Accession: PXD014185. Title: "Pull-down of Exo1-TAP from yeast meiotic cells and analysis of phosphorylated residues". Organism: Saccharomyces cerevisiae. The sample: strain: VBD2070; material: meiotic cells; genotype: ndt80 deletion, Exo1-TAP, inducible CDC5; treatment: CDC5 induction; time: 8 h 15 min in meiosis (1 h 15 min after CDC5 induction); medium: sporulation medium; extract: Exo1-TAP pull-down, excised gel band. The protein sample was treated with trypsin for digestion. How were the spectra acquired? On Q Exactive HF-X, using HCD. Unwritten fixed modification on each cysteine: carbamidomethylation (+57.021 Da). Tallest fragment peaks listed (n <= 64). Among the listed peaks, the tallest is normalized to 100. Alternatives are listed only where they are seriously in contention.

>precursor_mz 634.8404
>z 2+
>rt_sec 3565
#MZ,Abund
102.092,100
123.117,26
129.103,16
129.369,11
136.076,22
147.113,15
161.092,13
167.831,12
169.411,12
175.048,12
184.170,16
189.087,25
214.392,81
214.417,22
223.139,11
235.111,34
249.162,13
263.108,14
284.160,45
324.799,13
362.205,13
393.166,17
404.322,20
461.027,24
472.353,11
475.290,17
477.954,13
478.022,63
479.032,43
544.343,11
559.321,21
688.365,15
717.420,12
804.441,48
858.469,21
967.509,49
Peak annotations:
* 129.103 = y1-H2O
* 136.076 = Y immonium
* 147.113 = y1
* 161.092 = a2
* 189.087 = b2
* 284.160 = b3-H2O
* 362.205 = y3
* 475.290 = y4
* 717.420 = y6
* 804.441 = y7
* 967.509 = y8
Call: STIYSEILQSK
Probability correct: 0.99
Molecular formula: C56H93N13O20; Theoretical neutral mass: 1267.6660 Da; Cleavages seen: 7 of 10; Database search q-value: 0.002; Protein: Protein SBE22 (SBE22, P38814); Species: Saccharomyces cerevisiae; Measured neutral mass: 1267.666 Da